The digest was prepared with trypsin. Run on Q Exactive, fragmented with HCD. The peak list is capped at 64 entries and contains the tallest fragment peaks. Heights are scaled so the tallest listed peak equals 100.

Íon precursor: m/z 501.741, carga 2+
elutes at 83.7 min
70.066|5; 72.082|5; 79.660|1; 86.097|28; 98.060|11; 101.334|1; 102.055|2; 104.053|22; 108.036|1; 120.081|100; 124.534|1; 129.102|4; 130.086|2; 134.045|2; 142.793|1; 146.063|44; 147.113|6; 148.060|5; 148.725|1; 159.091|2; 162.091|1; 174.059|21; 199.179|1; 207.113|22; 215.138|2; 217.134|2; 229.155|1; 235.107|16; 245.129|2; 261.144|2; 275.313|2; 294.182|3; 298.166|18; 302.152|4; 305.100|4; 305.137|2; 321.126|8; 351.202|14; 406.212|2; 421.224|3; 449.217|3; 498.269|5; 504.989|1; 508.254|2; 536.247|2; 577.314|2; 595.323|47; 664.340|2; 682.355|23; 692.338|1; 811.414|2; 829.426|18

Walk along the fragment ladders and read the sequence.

Precursor m/z = 501.741, charge = 2+, neutral mass = 1001.467 Da.

y series, read from the C-terminus, starting from water plus a proton (19.018):
y1 147.113: +128.095 = K
y2 294.182: +147.069 = F
y3 351.202: +57.020 = G
y4 498.269: +147.067 = F
y5 595.323: +97.054 = P
y6 682.355: +87.032 = S
y7 829.426: +147.071 = F
Intact peptide (MH+) less the final y ion: 173.05 = M with the terminal +42.01

b ions: N-terminus first, starting mass one proton (1.007):
b1 174.059: +173.052 = M with the terminal +42.01
b2 321.126: +147.067 = F

The peptide in the match is (+42.01)-MFSPFGFK, at 1001.468 Da by calculation.

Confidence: 0.99
Peak labels:
70.066  P immonium
104.053  M immonium
120.081  F immonium
129.102  y1-H2O
130.086  y1-NH3
146.063  a1
147.113  y1
174.059  b1
207.113  int(FS-CO)
217.134  int(PF-CO)
235.107  int(FS)
245.129  int(PF)
294.182  y2
298.166  y5++
302.152  int(PFG)
321.126  b2
351.202  y3
406.212  y7-H2O++
449.217  int(PFGF)
498.269  y4
595.323  y5
664.340  y6-H2O
682.355  y6
811.414  y7-H2O
829.426  y7